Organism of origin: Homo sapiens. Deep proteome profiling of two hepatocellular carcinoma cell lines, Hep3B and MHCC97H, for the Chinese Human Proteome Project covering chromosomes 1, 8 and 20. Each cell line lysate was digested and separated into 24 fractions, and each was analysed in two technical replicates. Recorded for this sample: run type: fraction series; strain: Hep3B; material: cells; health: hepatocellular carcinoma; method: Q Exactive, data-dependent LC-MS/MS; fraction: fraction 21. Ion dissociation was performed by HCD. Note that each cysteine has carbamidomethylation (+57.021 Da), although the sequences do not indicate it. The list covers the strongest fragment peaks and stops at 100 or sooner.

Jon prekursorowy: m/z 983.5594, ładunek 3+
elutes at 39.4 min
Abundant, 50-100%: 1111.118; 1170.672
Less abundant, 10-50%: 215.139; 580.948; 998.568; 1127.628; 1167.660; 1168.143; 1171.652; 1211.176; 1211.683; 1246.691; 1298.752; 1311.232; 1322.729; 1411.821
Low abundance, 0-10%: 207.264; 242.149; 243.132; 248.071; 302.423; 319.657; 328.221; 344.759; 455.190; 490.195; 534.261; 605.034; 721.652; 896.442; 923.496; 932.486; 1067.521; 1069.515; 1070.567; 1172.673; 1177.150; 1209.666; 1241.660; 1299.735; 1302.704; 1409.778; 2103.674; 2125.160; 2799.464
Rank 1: TILQASLPQNDIEILKPVNMLLSIQR at M+1
Match confidence: 0.90
Intensity explained: 57%
Cleavages seen: 10 of 25
Taxon: Homo sapiens
Precursor neutral mass: 2947.656 Da (M+1 peak)
Order not shown by the fragments: T1-I2, P8-Q9, N10-I14, P17-R26
Ion assignments: 1111.118 = y19²⁺ | 1170.672 = y10 | 1211.683 = y21²⁺ 13C | 1246.691 = y22²⁺ | 1211.176 = y21²⁺ | 215.139 = b2 | 1298.752 = y11 | 998.568 = y17²⁺ | 1411.821 = y12 | 1167.660 = y20²⁺ | 455.190 = int PQND | 242.149 = int LQ | 328.221 = b3 | 243.132 = int IE